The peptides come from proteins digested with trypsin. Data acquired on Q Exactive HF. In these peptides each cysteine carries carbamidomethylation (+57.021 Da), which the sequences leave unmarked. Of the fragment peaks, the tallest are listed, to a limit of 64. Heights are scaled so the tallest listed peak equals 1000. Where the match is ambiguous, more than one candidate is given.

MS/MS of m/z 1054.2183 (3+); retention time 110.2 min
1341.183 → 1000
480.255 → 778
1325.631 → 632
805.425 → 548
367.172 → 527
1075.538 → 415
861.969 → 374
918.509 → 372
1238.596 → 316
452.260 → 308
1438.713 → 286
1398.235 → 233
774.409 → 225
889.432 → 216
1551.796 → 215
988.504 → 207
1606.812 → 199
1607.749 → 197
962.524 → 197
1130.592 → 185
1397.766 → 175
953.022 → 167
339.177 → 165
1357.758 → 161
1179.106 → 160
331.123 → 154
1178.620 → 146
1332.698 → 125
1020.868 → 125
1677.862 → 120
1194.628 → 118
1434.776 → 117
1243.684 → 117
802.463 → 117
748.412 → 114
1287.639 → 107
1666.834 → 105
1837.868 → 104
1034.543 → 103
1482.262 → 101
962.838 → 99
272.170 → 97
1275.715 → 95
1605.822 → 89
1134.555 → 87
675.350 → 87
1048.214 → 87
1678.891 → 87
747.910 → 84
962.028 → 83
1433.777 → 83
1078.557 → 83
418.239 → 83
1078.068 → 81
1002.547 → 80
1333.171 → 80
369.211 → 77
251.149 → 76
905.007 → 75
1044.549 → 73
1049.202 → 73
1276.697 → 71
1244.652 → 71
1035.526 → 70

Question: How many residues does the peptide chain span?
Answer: Residue count: 29.

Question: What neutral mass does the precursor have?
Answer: 3159.633 Da = 3 × (m/z − 1.00728).

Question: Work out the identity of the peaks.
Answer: int(HL) (251.149), a4 (339.177), b4 (367.172), y4 (418.239), a5 (452.260), b5 (480.255), y6 (675.350), b14(2+) (747.910), b14(2+) 13C (748.412), y7 (774.409), b8 (805.425), b16(2+) (861.969), y8 (889.432), b17(2+) (918.509), b18-H2O(2+) (953.022), b18(2+) (962.028), y9 (988.504), b19-H2O(2+) (1034.543), precursor-H2O(3+) (1048.214), y10 (1075.538), b20-H2O(2+) (1078.068), b20-NH3(2+) (1078.557), y21(2+) (1178.620), y11 (1238.596), y12 (1325.631), y24-NH3(2+) (1332.698), y24(2+) (1341.183), b13 (1357.758), y13 (1438.713), y14 (1551.796), y15 (1666.834)

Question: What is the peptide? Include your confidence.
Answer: SAAHLPLDRPVSLHDLLSYSVDVQEAATR
Confidence in the match: near certain, 99%
Looks chimeric with: TNDVAGDGTTTATVLAQAMIR, 2+, precursor 1053.53. Ions: b3 (331.123), y7 (802.463), y12 (1275.715), y14 (1433.777), y16 (1605.822)